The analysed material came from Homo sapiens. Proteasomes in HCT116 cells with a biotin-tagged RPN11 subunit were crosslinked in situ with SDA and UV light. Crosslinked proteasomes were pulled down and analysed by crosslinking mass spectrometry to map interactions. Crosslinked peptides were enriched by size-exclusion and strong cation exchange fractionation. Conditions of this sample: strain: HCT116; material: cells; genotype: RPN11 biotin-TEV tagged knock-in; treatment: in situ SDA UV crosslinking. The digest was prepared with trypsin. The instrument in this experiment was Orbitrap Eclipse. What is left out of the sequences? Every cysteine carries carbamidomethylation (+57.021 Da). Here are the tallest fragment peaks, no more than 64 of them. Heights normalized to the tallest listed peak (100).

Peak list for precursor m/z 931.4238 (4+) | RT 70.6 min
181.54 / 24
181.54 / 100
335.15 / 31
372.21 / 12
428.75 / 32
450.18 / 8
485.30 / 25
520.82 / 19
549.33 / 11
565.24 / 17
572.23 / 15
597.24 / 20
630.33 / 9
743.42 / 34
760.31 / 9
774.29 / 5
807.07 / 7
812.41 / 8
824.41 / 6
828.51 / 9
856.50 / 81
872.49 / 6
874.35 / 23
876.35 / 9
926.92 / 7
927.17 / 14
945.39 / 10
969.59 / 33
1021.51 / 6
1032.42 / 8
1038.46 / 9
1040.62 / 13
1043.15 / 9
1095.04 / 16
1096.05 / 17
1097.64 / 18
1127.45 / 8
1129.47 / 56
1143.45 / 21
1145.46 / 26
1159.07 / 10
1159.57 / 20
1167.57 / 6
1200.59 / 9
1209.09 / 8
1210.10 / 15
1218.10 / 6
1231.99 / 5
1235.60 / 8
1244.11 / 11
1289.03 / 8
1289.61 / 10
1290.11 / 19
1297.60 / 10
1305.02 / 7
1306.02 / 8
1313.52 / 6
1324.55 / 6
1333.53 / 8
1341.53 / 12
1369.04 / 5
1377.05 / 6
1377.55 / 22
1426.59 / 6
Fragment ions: 335.15 = y2 +CR | 450.18 = y3 +D | 597.24 = y4 +F | 760.31 = y5 +Y | 874.35 = y6 +N | 945.39 = y7 +A | 1032.42 = y8 +S | 1129.47 = y9 +P | 565.24 = y9^2+ | 1231.99 = y20^2+ | 1313.52 = y21^2+ +Y | 1377.55 = y23^2+ +AG | 630.33 = b6 | 743.42 = b7 +L | 372.21 = b7^2+ | 856.50 = b8 +L | 428.75 = b8^2+ | 969.59 = b9 +I | 485.30 = b9^2+ | 1040.62 = b10 +A | 520.82 = b10^2+ | 1097.64 = b11 +G | 549.33 = b11^2+ | 1297.60 = b23^2+ | 1305.02 = y21-NH3^2+ | 1333.53 = y22-NH3^2+ | 1369.04 = y23-NH3^2+ | 1209.09 = b22-NH3^2+ | 828.51 = a8 | 926.92 = parent-H2O^4+ | 927.17 = parent-NH3^4+
Sequence: RPYGVGLLIAGYDDM[Dioxidation]GPHIFQTCPSANYFDCR 35%